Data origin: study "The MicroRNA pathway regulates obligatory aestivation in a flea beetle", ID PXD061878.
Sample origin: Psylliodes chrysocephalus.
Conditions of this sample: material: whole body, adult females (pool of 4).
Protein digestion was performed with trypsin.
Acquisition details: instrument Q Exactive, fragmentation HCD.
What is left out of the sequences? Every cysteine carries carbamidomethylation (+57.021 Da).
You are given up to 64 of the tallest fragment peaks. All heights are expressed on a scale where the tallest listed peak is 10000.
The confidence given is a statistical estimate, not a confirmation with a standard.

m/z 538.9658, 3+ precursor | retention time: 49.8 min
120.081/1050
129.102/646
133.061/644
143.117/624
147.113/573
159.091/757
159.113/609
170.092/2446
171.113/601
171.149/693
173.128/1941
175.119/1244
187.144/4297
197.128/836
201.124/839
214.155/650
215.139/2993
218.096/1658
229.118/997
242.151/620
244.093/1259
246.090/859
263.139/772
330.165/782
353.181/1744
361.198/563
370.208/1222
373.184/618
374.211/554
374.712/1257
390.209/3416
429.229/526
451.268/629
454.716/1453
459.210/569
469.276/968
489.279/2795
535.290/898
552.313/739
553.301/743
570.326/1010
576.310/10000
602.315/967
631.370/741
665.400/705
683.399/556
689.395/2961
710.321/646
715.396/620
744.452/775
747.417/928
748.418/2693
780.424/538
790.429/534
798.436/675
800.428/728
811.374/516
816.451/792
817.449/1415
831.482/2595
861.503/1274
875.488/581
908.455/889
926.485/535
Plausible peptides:
  QLQVTLDQLSVSQR (confident)
Modified residues: none; Molecular formula: C68H119N21O24; Theoretical neutral mass: 1613.8737 Da; Mass error: +1.2 ppm; Bond coverage: 10 of 13; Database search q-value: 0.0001
Peak labels: y1 175.119, y3 390.209, y4 489.279, y5 576.310, y6 689.395, y7 817.449, b2 242.151, b3 370.208, b4 469.276, b5 570.326, b7 798.436, b8 926.485, y3-NH3 373.184, y7-NH3 800.428, b3-NH3 353.181, b4-H2O 451.268, b5-H2O 552.313, b5-NH3 553.301, b6-H2O 665.400, b7-H2O 780.424, a2 214.155, VT-CO internal 173.128, TL-CO internal 187.144, TL-H2O internal 197.128, VT internal 201.124, TL internal 215.139, LD internal 229.118, DQ internal 244.093, TLD internal 330.165